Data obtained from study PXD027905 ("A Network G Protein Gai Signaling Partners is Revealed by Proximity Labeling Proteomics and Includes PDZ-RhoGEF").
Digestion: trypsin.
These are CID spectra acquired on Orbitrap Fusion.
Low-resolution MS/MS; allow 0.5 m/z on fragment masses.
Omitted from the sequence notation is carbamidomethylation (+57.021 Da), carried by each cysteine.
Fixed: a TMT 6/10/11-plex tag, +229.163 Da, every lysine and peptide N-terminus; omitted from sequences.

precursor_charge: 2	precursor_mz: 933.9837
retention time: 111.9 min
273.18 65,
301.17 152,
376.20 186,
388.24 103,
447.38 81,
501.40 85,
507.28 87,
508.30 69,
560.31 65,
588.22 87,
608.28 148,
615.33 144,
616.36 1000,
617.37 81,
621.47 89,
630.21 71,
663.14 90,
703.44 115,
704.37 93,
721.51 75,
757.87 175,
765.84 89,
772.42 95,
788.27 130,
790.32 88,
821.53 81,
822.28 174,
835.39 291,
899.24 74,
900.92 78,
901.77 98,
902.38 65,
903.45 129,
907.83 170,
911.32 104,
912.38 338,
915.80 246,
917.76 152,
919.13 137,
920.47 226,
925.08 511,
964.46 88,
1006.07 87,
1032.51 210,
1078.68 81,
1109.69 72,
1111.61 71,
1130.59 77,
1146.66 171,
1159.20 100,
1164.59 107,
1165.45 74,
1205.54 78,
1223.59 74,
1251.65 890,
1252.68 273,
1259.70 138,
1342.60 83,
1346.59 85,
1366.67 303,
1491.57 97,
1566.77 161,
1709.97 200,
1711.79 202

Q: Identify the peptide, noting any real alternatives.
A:
1. ASIDSSLENLSTASSR (prob. 99%)

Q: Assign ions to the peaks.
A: {"y6": 608.28, "y7": 721.51, "y8": 835.39, "y9": 964.46, "y11": 1164.59, "y12": 1251.65, "y13": 1366.67, "y15": 1566.77, "b1": 301.17, "b2": 388.24, "b3": 501.40, "b4": 616.36, "b5": 703.44, "b6": 790.32, "b7": 903.45, "b8": 1032.51, "b9": 1146.66, "b10": 1259.70, "b11": 1346.59, "b6-H2O": 772.42, "a1": 273.18, "parent-H2O++": 925.08, "b4 M+1": 617.37, "y11 M+1": 1165.45, "y12 M+1": 1252.68}

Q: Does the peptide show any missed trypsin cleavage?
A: It has none.